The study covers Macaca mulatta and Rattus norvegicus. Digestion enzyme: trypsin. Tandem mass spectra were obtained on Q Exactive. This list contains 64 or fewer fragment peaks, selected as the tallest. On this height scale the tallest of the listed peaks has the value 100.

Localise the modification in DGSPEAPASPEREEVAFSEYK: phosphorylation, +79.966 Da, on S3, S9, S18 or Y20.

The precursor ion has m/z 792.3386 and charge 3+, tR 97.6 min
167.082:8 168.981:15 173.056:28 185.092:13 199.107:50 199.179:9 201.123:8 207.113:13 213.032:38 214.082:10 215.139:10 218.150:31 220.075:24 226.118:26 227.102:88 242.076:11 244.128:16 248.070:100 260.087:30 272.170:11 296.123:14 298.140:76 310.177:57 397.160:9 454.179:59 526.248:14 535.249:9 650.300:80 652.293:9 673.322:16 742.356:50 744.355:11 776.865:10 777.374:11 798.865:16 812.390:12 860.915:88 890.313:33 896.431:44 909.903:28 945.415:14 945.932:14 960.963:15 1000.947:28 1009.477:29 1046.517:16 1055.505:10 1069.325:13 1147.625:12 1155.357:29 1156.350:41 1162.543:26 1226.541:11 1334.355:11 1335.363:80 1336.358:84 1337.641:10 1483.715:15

With the modification on S9 there is a fit to b(3) at 260.087, y(15)++ at 909.903 and y(16)++ at 945.415; with it on S3 there is not. There is a fit between y(5) at 673.322, y(12)++ at 742.356 and y(12) at 1483.715 and S9, and none between y(5) at 673.322, y(12)++ at 742.356 and y(12) at 1483.715 and S18. Evidence: y(2) at 310.177, y(5) at 673.322 and y(12)++ at 742.356. Fits S9. Does not fit Y20. The modification is located at S9, i.e. DGSPEAPAS[+79.9663]PEREEVAFSEYK.

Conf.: confident
Matched peaks:
310.177	y(2) +YK
526.248	y(4) +SE
673.322	y(5) +F
744.355	y(6) +A
1483.715	y(12)
742.356	y(12)++
909.903	y(15)++ +PAS[+79.9663]
945.415	y(16)++ +A
173.056	b(2) +DG
260.087	b(3) +S
776.865	y(13)-H3PO4++
812.390	y(14)-H3PO4++
860.915	y(15)-H3PO4++
896.431	y(16)-H3PO4++
960.963	y(17)-H3PO4++
1000.947	y(17)-H2O++
1009.477	y(18)-H3PO4++
242.076	b(3)-H2O
298.140	internal PEA
777.374	y(13)-H3PO4++ 13C